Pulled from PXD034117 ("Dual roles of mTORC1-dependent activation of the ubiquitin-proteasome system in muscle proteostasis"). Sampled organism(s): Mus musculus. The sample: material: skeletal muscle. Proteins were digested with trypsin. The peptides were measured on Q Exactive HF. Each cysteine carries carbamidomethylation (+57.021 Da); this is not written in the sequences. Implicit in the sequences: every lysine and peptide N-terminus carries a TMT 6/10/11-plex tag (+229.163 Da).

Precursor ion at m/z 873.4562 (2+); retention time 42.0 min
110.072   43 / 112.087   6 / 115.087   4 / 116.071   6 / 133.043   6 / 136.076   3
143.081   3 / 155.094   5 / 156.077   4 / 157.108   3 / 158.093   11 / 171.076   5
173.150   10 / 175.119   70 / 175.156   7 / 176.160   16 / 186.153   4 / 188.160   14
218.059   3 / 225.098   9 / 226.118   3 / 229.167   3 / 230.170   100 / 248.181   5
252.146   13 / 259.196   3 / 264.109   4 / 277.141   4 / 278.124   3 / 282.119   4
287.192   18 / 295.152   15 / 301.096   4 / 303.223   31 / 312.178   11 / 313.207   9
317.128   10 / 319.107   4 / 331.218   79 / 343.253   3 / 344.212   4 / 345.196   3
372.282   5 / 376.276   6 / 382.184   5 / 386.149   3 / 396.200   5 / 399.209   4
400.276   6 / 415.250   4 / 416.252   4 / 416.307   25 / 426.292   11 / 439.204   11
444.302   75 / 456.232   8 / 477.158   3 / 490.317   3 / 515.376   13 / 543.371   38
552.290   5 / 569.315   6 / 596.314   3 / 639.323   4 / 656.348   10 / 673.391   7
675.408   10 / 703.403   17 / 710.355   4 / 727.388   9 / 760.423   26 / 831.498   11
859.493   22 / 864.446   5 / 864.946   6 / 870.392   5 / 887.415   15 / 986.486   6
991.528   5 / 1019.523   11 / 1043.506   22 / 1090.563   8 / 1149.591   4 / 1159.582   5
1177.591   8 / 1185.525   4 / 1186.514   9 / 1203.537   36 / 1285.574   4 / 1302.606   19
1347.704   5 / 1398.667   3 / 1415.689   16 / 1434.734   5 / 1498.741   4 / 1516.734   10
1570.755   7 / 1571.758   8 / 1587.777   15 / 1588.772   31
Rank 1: TLVCGVCASLGSHR, confident, 99%
Elemental formula: C69[13C]4H125N22[15N]O22S2
Calculated monoisotopic mass: 1744.8915 Da
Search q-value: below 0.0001
Taxon: Mus musculus
Order not shown by the fragments: none
Labelled peaks: imm H 110.072 | imm R-NH3 112.087 | imm C(cam) 133.043 | y1-H2O+ 157.108 | y1-NH3+ 158.093 | y1+ 175.119 | internal-CG 218.059 | internal-SH 225.098 | intact tag 230.170 | internal-GSH-H2O 264.109 | internal-GSH 282.119 | y2-NH3+ 295.152 | internal-CAS-H2O 301.096 | a1+ 303.223 | y2+ 312.178 | internal-VCG 317.128 | internal-CAS 319.107 | b1+ 331.218 | y3-NH3+ 382.184 | y3+ 399.209 | a2+ 416.307 | b2-H2O+ 426.292 | y4-NH3+ 439.204 | b2+ 444.302 | y4+ 456.232 | internal-CGVC 477.158 | a3+ 515.376 | b3+ 543.371 | y5-NH3+ 552.290 | y5+ 569.315 | y6-NH3+ 639.323 | y6+ 656.348 | a4+ 675.408 | b4+ 703.403 | y7-NH3+ 710.355 | y7+ 727.388 | b5+ 760.423 | a6+ 831.498 | b6+ 859.493 | p-H2O++ 864.446 | p-NH3++ 864.946 | y8-NH3+ 870.392 | y8+ 887.415 | y9+ 986.486 | a7+ 991.528 | b7+ 1019.523 | y10+ 1043.506 | b8+ 1090.563 | a9+ 1149.591 | b9-H2O+ 1159.582 | b9+ 1177.591 | y11-H2O+ 1185.525 | y11-NH3+ 1186.514 | y11+ 1203.537 | y12-NH3+ 1285.574 | y12+ 1302.606 | b11+ 1347.704 | y13-NH3+ 1398.667 | y13+ 1415.689 | b12+ 1434.734